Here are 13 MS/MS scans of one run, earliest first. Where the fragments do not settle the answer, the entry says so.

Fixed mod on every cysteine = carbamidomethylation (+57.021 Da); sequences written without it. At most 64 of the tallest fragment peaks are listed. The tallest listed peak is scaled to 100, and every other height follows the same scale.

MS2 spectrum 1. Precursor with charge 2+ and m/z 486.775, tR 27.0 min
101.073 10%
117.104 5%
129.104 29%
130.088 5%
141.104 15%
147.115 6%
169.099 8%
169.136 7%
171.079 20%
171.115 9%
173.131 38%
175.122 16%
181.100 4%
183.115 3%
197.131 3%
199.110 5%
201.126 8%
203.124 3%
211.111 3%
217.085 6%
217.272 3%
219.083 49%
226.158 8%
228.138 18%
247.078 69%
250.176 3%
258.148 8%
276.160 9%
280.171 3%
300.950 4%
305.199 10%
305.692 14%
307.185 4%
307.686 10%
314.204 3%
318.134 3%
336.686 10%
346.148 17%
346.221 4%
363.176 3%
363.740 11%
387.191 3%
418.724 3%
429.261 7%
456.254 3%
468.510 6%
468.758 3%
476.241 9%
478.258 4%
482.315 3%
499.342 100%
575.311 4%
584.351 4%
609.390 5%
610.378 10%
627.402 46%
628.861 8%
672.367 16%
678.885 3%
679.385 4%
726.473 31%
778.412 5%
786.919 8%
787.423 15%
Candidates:
* DMVQPVKR, firm, 99%
Theoretical neutral mass: 971.5222 Da; Bond coverage: 5 of 7; From protein: Dihydrolipoyl dehydrogenase (lpdA, A0A1D2LH46); Species: Brochothrix thermosphacta
Fragment assignments: 101.07: imm(Q); 169.14: int(PV-CO); 175.12: y1; 197.13: int(PV); 219.08: a2; 228.14: int(VQ); 247.08: b2; 250.18: y4²⁺; 305.69: y5-NH3²⁺; 314.20: y5²⁺; 346.15: b3; 363.74: y6²⁺; 429.26: y7²⁺; 478.26: precursor-NH3²⁺; 482.32: y4-NH3; 499.34: y4; 610.38: y5-NH3; 627.40: y5; 726.47: y6
Apparently also in the isolation window: APTVSETPKETKPVAEEK, 4+, precursor 486.02. Ions: 147.12: y1; 169.10: b2; 276.16: y2; 456.25: b5; 476.24: y4; 575.31: y5; 672.37: y6

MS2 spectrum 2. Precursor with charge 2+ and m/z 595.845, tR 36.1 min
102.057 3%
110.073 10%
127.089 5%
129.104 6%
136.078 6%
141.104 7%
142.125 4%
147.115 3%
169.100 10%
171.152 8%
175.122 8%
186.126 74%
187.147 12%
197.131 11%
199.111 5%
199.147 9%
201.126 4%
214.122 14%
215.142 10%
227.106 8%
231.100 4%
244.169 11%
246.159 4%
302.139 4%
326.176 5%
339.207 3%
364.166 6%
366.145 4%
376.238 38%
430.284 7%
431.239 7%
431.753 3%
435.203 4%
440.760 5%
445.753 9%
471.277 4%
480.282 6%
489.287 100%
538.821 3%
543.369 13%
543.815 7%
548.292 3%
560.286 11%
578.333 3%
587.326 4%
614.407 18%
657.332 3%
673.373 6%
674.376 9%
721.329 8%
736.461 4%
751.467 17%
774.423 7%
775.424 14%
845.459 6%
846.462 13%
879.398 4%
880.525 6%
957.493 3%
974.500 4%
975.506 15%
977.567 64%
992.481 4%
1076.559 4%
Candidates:
* NVPEHALAIAR, firm, 99%
Theoretical neutral mass: 1189.6568 Da; Bond coverage: 9 of 10; From protein: Bifunctional protein GlmU (glmU, A0A1D2LGS4); Species: Brochothrix thermosphacta
Fragment assignments: 102.06: imm(E); 110.07: imm(H); 175.12: y1; 186.13: a2; 197.13: int(VP); 199.11: int(PE-CO); 214.12: b2; 227.11: int(PE); 246.16: y2; 326.18: int(VPE); 364.17: int(PEH); 376.24: y7²⁺; 430.28: y4; 431.75: y8-H2O²⁺; 435.20: int(PEHA); 440.76: y8²⁺; 480.28: y9-H2O²⁺; 489.29: y9²⁺; 538.82: y10²⁺; 543.37: y5; 548.29: int(PEHAL); 587.33: precursor-NH3²⁺; 614.41: y6; 751.47: y7; 977.57: y9

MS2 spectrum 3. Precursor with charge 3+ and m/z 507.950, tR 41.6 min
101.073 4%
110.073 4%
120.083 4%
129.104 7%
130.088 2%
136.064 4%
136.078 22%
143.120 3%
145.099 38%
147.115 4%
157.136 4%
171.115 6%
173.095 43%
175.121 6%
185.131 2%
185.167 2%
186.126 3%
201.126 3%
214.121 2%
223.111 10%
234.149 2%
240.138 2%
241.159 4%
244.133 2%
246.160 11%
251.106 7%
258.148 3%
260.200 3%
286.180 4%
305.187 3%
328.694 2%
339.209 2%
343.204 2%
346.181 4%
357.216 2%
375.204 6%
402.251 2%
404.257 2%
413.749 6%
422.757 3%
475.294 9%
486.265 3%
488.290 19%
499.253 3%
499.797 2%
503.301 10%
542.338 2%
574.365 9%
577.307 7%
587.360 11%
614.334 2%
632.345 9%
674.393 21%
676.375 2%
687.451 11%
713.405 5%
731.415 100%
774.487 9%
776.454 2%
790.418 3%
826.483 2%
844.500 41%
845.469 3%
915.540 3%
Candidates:
* KDYAVVNVETLNR selected as M+1, good, 90%
Theoretical neutral mass: 1519.7995 Da; Bond coverage: 8 of 12
Fragment assignments: 136.08: imm(Y); 175.12: y1; 244.13: b2; 402.25: y3; 503.30: y4; 577.31: b5; 614.33: y5-H2O; 632.35: y5; 676.38: b6; 713.41: y6-H2O; 731.42: y6; 790.42: b7
Apparently also in the isolation window: TAIGSVIEAR, 2+, precursor 508.80. Ions: 173.10: b2; 246.16: y2; 286.18: b3; 343.20: b4; 375.20: y3; 488.29: y4; 587.36: y5; 674.39: y6; 844.50: y8; 915.54: y9

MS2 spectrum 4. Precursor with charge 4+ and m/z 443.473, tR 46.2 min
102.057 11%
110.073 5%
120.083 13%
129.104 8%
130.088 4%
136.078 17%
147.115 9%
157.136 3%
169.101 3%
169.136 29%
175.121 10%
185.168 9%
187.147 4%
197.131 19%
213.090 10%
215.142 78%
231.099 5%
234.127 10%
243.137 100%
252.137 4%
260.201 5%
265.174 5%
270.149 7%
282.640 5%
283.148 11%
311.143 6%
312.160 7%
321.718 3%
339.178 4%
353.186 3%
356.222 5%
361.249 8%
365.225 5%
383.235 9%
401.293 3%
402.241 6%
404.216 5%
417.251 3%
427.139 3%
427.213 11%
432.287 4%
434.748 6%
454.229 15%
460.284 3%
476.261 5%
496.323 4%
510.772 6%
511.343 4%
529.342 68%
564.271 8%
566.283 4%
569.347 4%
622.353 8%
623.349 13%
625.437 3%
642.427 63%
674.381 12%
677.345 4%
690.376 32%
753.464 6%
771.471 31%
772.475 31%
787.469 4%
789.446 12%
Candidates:
* YFPDVEITELHHDR, good, 90%
Theoretical neutral mass: 1769.8373 Da; Bond coverage: 6 of 13; From protein: 4-hydroxy-tetrahydrodipicolinate reductase (dapB, A0A291KI08); Species: Brochothrix thermosphacta
Fragment assignments: 102.06: imm(E); 110.07: imm(H); 120.08: imm(F); 136.08: imm(Y); 175.12: y1; 282.64: y4²⁺; 283.15: a2; 311.14: b2; 427.21: y3; 454.23: y7²⁺; 510.77: y8²⁺; 564.27: y4; 566.28: y9-H2O²⁺
Apparently also in the isolation window: IELPATLK, 2+, precursor 442.78. Ions: 147.12: y1; 243.14: b2; 260.20: y2; 356.22: b3; 361.25: y3; 432.29: y4; 529.34: y5; 642.43: y6; 771.47: y7

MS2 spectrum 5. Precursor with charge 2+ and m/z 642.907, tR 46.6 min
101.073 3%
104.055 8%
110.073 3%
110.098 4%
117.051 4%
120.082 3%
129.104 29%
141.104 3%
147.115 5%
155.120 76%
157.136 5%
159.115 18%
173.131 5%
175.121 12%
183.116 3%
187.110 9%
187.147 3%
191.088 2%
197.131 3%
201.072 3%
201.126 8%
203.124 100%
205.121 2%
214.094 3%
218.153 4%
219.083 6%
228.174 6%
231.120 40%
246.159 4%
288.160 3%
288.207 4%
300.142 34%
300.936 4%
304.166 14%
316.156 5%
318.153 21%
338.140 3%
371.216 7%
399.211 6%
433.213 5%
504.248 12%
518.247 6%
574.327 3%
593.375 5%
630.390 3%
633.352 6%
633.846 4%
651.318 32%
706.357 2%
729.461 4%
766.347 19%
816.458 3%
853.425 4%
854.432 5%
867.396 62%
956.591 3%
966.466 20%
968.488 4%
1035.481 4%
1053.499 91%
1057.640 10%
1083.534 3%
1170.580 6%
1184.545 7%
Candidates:
* VKTNLVLDAIAK, good, 90%
Theoretical neutral mass: 1283.7813 Da; Bond coverage: 7 of 11; From protein: Trigger factor (tig, A0A1D2L5E3); Species: Brochothrix thermosphacta
Fragment assignments: 129.10: y1-H2O; 147.12: y1; 201.13: y2-NH3; 218.15: y2; 228.17: b2; 593.38: y11²⁺; 630.39: y6; 729.46: y7; 956.59: y9; 1057.64: y10
Apparently also in the isolation window: VMSVTDFAEER, 2+, precursor 642.31. Ions: 175.12: y1; 231.12: b2; 304.17: y2; 318.15: b3; 433.21: y3; 504.25: y4; 651.32: y5; 766.35: y6; 867.40: y7; 966.47: y8; 1053.50: y9; 1184.55: y10

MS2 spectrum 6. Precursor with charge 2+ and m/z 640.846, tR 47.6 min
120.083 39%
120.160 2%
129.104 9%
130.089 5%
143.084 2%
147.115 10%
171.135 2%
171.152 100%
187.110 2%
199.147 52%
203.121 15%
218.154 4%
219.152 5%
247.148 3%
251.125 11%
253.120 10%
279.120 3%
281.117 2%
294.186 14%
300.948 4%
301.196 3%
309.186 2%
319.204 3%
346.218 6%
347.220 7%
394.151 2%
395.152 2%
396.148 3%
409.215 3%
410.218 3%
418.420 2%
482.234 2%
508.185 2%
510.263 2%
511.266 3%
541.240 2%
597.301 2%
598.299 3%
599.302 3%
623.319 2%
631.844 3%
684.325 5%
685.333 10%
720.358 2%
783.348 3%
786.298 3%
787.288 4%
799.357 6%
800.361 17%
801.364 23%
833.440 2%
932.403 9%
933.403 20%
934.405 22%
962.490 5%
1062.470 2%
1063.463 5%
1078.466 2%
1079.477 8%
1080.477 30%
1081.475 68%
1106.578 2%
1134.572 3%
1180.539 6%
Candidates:
* GLRDFMLETAK, good, 90%
Theoretical neutral mass: 1279.6595 Da; Bond coverage: 5 of 10
Fragment assignments: 120.08: imm(F); 129.10: y1-H2O; 130.09: y1-NH3; 147.12: y1; 218.15: y2; 301.20: y3-H2O; 319.20: y3; 631.84: precursor-H2O²⁺; 720.36: b6; 833.44: b7; 962.49: b8; 1106.58: a10; 1134.57: b10

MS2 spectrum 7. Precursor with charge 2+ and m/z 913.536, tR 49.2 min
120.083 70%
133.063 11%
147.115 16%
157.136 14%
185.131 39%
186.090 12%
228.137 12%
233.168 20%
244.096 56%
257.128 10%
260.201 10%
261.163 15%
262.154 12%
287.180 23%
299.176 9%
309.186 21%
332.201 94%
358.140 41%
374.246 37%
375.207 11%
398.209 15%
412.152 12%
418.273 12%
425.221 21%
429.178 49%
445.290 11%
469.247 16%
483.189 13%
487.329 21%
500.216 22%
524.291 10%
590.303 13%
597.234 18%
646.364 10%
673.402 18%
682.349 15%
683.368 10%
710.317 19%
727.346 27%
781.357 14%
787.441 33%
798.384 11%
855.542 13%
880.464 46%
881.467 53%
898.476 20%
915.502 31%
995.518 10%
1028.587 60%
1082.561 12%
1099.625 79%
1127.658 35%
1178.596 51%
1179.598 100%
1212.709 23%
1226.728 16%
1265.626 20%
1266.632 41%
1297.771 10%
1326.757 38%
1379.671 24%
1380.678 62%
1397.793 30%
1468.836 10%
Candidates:
* ISVSAAAVGTNPQLVAVTK, good, 90%
Theoretical neutral mass: 1825.0309 Da; Bond coverage: 6 of 18; From protein: Pyridoxal phosphate homeostasis protein (BTBSAS_30107, A0A1D2LWJ8); Species: Brochothrix thermosphacta
Fragment assignments: 147.12: y1; 418.27: y4; 855.54: y8; 1127.66: y11; 1226.73: y12; 1297.77: y13

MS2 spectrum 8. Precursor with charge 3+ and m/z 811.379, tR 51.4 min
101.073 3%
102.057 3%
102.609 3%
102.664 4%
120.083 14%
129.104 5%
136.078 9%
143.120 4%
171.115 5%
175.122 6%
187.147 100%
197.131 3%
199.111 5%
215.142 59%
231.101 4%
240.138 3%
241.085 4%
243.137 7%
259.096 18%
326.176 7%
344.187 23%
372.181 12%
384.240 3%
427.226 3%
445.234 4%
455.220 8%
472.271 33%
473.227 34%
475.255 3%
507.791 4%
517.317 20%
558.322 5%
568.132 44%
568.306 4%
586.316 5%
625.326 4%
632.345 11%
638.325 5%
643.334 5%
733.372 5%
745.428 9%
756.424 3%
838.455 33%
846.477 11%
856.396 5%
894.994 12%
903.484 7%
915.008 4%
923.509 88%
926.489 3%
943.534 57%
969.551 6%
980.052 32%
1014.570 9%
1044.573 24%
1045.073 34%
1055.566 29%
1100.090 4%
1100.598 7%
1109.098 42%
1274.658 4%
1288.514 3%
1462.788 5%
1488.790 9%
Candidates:
* EKYGFTTVAFDDSDSMYNDVK, tentative, 60%
Fragment assignments: 102.06: a1; 120.08: imm(F); 136.08: imm(Y); 231.10: b4-NH3²⁺; 240.14: b2-H2O; 344.19: y3-NH3; 455.22: b8-NH3²⁺; 475.26: y4; 638.33: y5; 856.40: y7; 1288.51: y11

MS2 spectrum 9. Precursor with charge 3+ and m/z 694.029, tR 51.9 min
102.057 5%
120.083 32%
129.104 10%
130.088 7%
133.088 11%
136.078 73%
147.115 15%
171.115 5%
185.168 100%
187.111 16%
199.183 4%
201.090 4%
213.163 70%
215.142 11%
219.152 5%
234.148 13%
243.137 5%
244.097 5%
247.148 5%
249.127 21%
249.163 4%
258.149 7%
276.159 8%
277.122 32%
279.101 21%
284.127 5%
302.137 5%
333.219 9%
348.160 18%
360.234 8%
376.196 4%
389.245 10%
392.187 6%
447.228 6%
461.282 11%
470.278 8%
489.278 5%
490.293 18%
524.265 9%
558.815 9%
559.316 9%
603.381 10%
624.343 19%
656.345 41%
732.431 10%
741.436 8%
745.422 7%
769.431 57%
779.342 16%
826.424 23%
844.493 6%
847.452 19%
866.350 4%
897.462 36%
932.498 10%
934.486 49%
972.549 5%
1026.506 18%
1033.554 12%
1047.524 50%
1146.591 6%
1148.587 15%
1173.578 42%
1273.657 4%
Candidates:
* VRVDGELYDVSDEITLEK, firm, 99%
Theoretical neutral mass: 2079.0372 Da; Bond coverage: 12 of 17; From protein: UvrABC system protein A (uvrA, A0A2X0SCH9); Species: Brochothrix thermosphacta
Fragment assignments: 102.06: imm(E); 120.08: b2-NH3²⁺; 129.10: y1-H2O; 130.09: y1-NH3; 136.08: imm(Y); 147.12: y1; 258.15: y2-H2O; 276.16: y2; 284.13: int(DVS-H2O); 302.14: int(DVS); 389.25: y3; 392.19: int(LYD); 470.28: b4; 490.29: y4; 524.27: b9²⁺; 603.38: y5; 656.35: b6; 741.44: a7; 769.43: b7; 847.45: y7; 932.50: b8; 934.49: y8; 1033.55: y9; 1047.52: b9; 1146.59: b10; 1148.59: y10
Apparently also in the isolation window: IVFEAMAYQVSK, 2+, precursor 693.37. Ions: 213.16: b2; 234.15: y2; 333.22: y3; 360.23: b3; 461.28: y4; 489.28: b4; 624.34: y5; 826.42: y7; 897.46: y8; 1026.51: y9; 1173.58: y10

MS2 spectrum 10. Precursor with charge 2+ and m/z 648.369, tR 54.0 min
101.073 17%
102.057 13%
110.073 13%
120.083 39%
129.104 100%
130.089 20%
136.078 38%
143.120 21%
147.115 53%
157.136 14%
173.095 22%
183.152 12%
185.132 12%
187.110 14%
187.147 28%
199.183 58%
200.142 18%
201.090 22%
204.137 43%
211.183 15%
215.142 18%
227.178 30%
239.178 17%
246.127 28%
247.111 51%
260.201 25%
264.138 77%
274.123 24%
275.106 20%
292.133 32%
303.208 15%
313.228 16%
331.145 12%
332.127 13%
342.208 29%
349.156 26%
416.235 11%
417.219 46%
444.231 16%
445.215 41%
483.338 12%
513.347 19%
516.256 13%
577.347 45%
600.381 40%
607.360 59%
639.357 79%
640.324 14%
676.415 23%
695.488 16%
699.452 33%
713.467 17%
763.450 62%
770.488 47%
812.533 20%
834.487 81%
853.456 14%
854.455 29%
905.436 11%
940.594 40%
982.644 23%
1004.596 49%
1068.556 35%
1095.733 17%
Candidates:
* QYGLASVGM(ox)ILK, good, 90%
Theoretical neutral mass: 1294.6955 Da; Bond coverage: 8 of 11; From protein: Fe-S cluster assembly protein SufD (sufD, A0A1D2LDN5); Species: Brochothrix thermosphacta
Fragment assignments: 101.07: a1; 129.10: y1-H2O; 130.09: y1-NH3; 136.08: imm(Y); 147.12: y1; 260.20: y2; 264.14: a2; 274.12: b2-H2O; 275.11: b2-NH3; 292.13: b2; 331.15: b3-H2O; 332.13: b3-NH3; 349.16: b3; 417.22: int(VGM(ox)I); 444.23: b4-H2O; 445.22: b4-NH3; 513.35: y5-CH4SO; 516.26: b5-NH3; 577.35: y5; 639.36: precursor-H2O²⁺; 676.42: y6; 699.45: y7-CH4SO; 763.45: y7; 770.49: y8-CH4SO; 834.49: y8; 905.44: b9-H2O; 940.59: y10-CH4SO; 1004.60: y10

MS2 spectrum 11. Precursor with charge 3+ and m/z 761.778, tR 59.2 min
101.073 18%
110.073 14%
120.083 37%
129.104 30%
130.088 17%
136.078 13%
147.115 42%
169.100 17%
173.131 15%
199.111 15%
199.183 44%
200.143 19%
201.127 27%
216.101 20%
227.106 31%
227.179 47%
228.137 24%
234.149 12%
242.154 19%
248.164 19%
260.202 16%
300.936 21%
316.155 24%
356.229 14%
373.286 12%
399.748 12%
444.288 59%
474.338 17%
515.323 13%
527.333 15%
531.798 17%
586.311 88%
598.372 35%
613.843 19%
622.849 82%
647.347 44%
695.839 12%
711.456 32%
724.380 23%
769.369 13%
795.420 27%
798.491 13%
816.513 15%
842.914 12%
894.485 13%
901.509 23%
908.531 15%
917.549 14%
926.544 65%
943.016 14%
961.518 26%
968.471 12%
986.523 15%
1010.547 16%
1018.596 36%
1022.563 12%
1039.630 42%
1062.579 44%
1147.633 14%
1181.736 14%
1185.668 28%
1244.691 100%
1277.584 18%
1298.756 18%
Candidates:
* KDVLAALSQLPETTENVTLIK, good, 90%
Theoretical neutral mass: 2282.2733 Da; Bond coverage: 11 of 20; From protein: ComE operon protein 2 (BTBSAS_110022, A0A291KHQ2); Species: Brochothrix thermosphacta
Fragment assignments: 101.07: imm(Q); 129.10: y1-H2O; 130.09: y1-NH3; 147.12: y1; 227.11: b2-NH3; 260.20: y2; 356.23: b7²⁺; 373.29: y3; 399.75: b8²⁺; 474.34: y4; 613.84: y11-H2O²⁺; 622.85: y11²⁺; 711.46: b7; 798.49: b8; 908.53: b9-H2O; 917.55: y8; 926.54: b9; 1018.60: y9; 1039.63: b10; 1147.63: y10; 1244.69: y11

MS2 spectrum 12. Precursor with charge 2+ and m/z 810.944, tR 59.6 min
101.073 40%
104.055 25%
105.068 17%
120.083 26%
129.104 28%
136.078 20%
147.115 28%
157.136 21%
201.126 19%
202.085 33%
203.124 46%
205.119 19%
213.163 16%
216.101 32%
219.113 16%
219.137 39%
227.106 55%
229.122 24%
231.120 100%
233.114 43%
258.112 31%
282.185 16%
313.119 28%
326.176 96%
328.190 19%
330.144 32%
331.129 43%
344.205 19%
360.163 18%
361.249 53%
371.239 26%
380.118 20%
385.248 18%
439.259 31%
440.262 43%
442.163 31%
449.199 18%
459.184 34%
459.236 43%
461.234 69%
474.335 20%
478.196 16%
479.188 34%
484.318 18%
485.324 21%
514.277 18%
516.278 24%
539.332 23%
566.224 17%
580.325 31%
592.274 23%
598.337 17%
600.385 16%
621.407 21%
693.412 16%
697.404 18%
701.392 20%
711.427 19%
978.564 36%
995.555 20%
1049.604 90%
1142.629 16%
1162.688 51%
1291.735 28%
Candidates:
* SNQEIADELFITLK, good, 90%
Theoretical neutral mass: 1619.8407 Da; Bond coverage: 9 of 13; From protein: DNA-binding response regulator (liaR, A0A1D2LZD5); Species: Brochothrix thermosphacta
Fragment assignments: 101.07: imm(Q); 120.08: imm(F); 129.10: y1-H2O; 147.12: y1; 202.09: b2; 313.12: b3-NH3; 330.14: b3; 361.25: y3; 442.16: b4-NH3; 474.34: y4; 621.41: y5; 701.39: y12-H2O²⁺; 978.56: y8; 1049.60: y9; 1162.69: y10; 1291.74: y11

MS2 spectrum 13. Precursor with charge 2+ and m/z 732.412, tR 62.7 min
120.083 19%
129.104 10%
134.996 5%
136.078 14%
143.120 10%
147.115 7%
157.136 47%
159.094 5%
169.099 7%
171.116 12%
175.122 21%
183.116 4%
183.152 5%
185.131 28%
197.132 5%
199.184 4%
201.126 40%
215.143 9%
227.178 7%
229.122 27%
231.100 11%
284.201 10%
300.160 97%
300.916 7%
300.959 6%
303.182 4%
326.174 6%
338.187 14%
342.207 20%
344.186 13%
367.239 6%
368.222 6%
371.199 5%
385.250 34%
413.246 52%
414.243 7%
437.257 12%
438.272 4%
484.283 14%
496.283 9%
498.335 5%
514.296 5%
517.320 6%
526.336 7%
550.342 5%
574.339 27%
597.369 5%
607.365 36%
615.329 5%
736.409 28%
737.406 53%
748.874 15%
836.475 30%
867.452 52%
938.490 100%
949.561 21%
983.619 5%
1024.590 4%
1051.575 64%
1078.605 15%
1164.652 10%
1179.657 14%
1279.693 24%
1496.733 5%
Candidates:
* AIDILAMEGLVYR, firm, 99%
Theoretical neutral mass: 1462.7854 Da; Bond coverage: 11 of 12; From protein: GntR family transcriptional regulator (gmuR, A0A1D2KFS1); Species: Brochothrix thermosphacta
Fragment assignments: 136.08: imm(Y); 157.14: a2; 175.12: y1; 185.13: b2; 199.18: int(IL-CO); 201.13: int(ID-CO); 227.18: int(IL); 229.12: int(ID); 300.16: b3; 338.19: y2; 342.21: int(IDI); 413.25: b4; 437.26: y3; 498.34: a5; 526.34: b5; 550.34: y4; 597.37: b6; 607.37: y5; 736.41: y6; 867.45: y7; 938.49: y8; 1051.58: y9; 1164.65: y10; 1279.69: y11
Apparently also in the isolation window: GLLTELVYGTIQR, 2+, precursor 731.93. Ions: 171.12: b2; 284.20: b3; 303.18: y2; 385.25: b4; 514.30: b5; 517.32: y4; 574.34: y5; 737.41: y6; 836.48: y7; 949.56: y8; 1078.61: y9; 1179.66: y10

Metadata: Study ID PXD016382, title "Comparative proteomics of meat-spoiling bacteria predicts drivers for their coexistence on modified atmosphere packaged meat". Digest: trypsin. The mass spectrometer used was Q Exactive HF-X, with HCD as the fragmentation method.